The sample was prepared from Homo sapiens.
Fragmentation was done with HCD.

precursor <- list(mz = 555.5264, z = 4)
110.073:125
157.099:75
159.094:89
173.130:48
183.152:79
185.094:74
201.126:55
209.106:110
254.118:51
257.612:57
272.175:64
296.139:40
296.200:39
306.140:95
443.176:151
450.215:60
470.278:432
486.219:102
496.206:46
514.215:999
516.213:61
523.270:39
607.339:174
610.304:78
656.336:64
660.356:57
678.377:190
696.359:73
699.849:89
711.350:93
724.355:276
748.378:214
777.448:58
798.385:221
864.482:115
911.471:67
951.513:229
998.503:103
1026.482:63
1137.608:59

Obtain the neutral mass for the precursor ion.
Taking the proton mass 1.00728 off the m/z and then multiplying by 4 gives 2218.076 Da.

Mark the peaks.
272.175: y2 +PR
470.278: y4 +PT
607.339: y5 +H
678.377: y6 +A
777.448: y7 +V
864.482: y8 +S
951.513: y9 +S
656.336: y12(2+) +SSW
699.849: y13(2+) +S
748.378: y14(2+) +P
209.106: b2 +HA
296.139: b3 +S
443.176: b4 +M(ox)
514.215: b5 +A
257.612: b5(2+)
306.140: b6(2+) +P
724.355: b7 +L
450.215: b5-CH4SO
496.206: b5-H2O
660.356: b7-CH4SO
486.219: a5
696.359: a7
157.099: internal PS-CO
185.094: internal PS
110.073: imm(H)
159.094: imm(W)

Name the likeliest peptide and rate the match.
HASM(ox)APLPSSSWSSVAHPTPR - 0.99